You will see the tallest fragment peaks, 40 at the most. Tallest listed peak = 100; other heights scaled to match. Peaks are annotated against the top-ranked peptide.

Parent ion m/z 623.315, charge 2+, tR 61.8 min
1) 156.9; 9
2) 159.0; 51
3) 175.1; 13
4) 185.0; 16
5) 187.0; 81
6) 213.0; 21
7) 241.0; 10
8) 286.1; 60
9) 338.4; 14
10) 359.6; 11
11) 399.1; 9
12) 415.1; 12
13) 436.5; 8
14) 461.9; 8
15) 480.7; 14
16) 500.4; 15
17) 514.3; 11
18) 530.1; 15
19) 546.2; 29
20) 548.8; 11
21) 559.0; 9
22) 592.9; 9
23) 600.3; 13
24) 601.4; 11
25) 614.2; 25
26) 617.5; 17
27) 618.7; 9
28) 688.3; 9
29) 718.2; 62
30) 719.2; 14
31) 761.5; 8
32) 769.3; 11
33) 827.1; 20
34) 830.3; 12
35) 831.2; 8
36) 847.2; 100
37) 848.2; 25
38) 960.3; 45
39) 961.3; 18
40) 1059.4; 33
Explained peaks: y1 175.1; y4 546.2; y6 718.2; y6^2 359.6; y7 847.2; y8 960.3; y8^2 480.7; y9 1059.4; y9^2 530.1; b2 187.0; b3 286.1; b4 399.1; y1-H2O 156.9; y7-NH3 830.3; y7-H2O^2 415.1; b8-H2O 769.3; a2 159.0; prec-H2O^2 614.2; y6 13C 719.2; y7-NH3 13C 831.2; y7 13C 848.2; y8 13C 961.3
Peptide candidates:
* SVVIEGDSFHR [high]
Modifications: none | Formula: C54H84N16O18 | Monoisotopic mass: 1244.6149 Da | Intensity explained: 75% | Backbone bonds with an ion: 6 of 10 | Observed mass: 1244.615 Da

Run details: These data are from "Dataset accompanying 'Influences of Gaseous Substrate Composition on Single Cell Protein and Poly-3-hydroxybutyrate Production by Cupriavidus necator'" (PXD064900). Sample origin: Cupriavidus necator H16. Conditions of this sample: strain: H16 (ATCC 17699); material: cell pellet; medium: defined minimal medium DSM 55 modified. The digestion used trypsin. For these measurements the instrument was Orbitrap Fusion Lumos. Fragments were measured at unit resolution, so match them within 0.5 m/z.